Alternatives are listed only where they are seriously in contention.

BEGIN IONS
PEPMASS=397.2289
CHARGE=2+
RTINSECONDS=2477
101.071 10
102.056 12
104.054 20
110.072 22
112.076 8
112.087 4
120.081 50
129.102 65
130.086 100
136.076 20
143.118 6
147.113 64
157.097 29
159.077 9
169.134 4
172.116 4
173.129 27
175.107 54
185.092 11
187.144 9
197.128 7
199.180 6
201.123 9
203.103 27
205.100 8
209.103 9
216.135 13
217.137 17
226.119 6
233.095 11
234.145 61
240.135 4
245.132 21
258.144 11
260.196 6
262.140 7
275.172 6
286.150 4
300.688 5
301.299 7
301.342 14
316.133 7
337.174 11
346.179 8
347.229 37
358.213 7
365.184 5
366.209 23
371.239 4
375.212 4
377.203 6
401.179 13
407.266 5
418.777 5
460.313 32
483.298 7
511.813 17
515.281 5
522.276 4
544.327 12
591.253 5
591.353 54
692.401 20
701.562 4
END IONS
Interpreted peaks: 147.113 = y1, 234.145 = y2, 347.229 = y3, 460.313 = y4, 591.353 = y5, 692.401 = y6, 203.103 = b2, 129.102 = y1-H2O, 130.086 = y1-NH3, 216.135 = y2-H2O, 185.092 = b2-H2O, 316.133 = b3-H2O, 175.107 = a2, 173.129 = LS-CO internal, 201.123 = LS internal, 205.100 = TM-CO internal, 217.137 = ML-CO internal, 233.095 = TM internal, 245.132 = ML internal, 346.179 = TML internal, 358.213 = MLL internal, 104.054 = imm. M
Likeliest peptide: TTMLLSK (99%)
Modified residues: none
Calculated monoisotopic mass: 792.4415 Da
Matched intensity: 62%
Bond coverage: 6 of 6
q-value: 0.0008
Source protein: Dynactin subunit 3 (Dctn3, Q9Z0Y1)
Protein positions: 157-163
Measured neutral mass: 792.443 Da

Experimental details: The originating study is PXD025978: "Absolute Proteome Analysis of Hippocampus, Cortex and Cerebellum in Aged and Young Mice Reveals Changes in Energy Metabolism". Sample organism: Mus musculus. Recorded for this sample: strain: C57BL/10J; extract: SDS lysate, MED FASP LysC and trypsin digest. Proteolysis was carried out with trypsin. Tandem mass spectra were obtained on Q Exactive HF by means of HCD fragmentation.